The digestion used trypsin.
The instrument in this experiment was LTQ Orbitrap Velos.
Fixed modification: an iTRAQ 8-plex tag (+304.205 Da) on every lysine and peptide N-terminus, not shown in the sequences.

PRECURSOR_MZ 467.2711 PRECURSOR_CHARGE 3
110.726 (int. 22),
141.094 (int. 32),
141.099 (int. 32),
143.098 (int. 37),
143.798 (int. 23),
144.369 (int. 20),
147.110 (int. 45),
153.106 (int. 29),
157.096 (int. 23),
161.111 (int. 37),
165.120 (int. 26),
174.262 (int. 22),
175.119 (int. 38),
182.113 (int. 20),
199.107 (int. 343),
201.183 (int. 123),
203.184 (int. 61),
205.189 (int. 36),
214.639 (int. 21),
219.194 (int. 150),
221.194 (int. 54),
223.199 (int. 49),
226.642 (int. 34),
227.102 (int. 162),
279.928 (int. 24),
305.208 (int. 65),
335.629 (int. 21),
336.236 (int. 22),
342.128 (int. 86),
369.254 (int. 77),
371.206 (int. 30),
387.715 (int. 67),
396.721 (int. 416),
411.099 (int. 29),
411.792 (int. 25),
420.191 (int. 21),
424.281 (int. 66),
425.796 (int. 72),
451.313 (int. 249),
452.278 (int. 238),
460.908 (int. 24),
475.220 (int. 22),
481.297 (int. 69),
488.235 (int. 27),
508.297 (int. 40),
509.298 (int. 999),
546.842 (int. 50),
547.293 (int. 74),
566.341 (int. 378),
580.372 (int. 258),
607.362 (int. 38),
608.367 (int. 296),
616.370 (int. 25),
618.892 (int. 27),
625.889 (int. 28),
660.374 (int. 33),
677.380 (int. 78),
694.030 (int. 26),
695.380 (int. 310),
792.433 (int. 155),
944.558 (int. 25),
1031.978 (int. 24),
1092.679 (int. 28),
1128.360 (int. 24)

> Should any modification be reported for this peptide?
No.

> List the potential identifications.
FGVPEDK, probability 0.99

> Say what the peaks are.
157.096 = internal GV; 199.107 = internal PE-CO; 227.102 = internal PE; 305.208 = cleaved tag; 342.128 = internal PED; 387.715 = y4-H2O++; 396.721 = y4++; 424.281 = a1; 451.313 = y1; 452.278 = b1; 509.298 = b2; 566.341 = y2; 580.372 = a3; 608.367 = b3; 695.380 = y3; 792.433 = y4

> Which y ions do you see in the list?
y1, y2, y3 and y4.

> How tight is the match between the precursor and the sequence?
Theoretical m/z 467.2729; mass error -3.8 ppm.

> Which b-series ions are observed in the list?
b1, b2 and b3.